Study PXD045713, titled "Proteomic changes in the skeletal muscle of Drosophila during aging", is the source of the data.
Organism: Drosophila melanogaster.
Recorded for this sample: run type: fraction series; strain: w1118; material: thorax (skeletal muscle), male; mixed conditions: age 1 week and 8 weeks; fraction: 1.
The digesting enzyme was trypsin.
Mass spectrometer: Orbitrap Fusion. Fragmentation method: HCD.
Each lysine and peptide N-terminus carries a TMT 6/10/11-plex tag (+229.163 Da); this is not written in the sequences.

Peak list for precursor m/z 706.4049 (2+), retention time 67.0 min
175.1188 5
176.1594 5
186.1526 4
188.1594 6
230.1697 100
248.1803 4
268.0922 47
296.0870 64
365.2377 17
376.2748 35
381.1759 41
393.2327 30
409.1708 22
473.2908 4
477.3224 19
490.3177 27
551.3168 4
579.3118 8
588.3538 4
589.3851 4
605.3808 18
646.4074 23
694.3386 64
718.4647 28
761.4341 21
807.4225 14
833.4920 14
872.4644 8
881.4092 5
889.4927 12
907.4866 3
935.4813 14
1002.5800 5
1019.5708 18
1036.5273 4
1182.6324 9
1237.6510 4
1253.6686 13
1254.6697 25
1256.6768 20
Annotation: 230.1697 [tag ion] | 694.3386 [b3] | 376.2748 [y1] | 393.2327 [b1] | 718.4647 [y4] | 477.3224 [y2] | 605.3808 [y3] | 1019.5708 [y6] | 365.2377 [a1] | 807.4225 [b4] | 833.4920 [y5] | 935.4813 [b5] | 579.3118 [b2] | 551.3168 [a2] | 588.3538 [y3-NH3] | 1036.5273 [b6] | 907.4866 [a5]
Peptide: YWDIQTK
Confidence: confident, 99%
PTMs: only the fixed ones; Elemental formula: C61[13C]8H104N12[15N]2O17; Calculated monoisotopic mass: 1410.7913 Da; Precursor error: +2.8 ppm; Bond coverage: 6 of 6; Neutral mass: 1410.795 Da